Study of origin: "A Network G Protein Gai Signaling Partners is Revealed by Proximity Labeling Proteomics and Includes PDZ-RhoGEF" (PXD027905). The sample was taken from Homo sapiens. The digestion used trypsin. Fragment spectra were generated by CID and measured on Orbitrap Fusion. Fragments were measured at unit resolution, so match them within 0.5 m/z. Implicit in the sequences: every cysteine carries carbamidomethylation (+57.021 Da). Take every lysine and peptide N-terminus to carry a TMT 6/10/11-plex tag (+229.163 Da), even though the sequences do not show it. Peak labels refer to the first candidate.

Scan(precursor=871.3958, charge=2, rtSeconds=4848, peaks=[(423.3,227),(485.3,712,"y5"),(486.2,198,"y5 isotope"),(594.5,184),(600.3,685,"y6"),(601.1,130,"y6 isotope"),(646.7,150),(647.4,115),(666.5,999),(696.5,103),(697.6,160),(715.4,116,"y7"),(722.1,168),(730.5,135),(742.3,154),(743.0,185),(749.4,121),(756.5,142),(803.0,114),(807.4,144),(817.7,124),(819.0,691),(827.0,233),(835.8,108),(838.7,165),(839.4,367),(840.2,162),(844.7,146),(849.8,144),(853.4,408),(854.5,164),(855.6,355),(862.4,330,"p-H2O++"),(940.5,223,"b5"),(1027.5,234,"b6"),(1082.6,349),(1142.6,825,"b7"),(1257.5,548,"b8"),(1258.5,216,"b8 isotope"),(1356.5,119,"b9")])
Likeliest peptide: YCCQVSN(+0.98)DVGPGR
Chance of being right: 0.55
Other candidates: none found
Observed mass: 1740.777 Da